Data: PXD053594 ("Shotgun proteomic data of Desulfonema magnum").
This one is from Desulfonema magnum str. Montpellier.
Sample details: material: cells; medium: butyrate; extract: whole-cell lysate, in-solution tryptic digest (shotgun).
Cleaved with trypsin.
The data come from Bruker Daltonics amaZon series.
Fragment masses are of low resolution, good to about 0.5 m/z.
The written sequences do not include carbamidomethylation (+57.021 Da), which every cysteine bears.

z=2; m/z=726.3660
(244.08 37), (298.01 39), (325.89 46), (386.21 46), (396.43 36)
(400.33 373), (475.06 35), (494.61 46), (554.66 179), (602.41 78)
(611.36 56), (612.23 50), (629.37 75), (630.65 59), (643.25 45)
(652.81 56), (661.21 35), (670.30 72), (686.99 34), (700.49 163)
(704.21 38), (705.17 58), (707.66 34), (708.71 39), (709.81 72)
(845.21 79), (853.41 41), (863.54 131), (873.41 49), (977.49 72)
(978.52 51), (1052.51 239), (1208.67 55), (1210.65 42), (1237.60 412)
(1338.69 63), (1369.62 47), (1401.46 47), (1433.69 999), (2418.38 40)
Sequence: ITEMNYANDRPK
Estimated confidence: 0.99
PTMs: none
Calculated monoisotopic mass: 1450.6875 Da
Precursor mass error: +20.6 ppm
Cleavages seen: 9 of 11
Protein: Pyruvate carboxylase subunit B, PycB-like (dnm_059070, A0A975GQF6)
Location: 9-20
Species: Desulfonema magnum
Measured neutral mass: 1450.717 Da
Fragment annotation:
ion	m/z
y3	400.33
y5	629.37
y6	700.49
y7	863.54
y8	977.49
y9++	554.66
y10	1237.60
y11	1338.69
b9	1052.51
b10	1208.67
y5-H2O	611.36
y8 iso1	978.52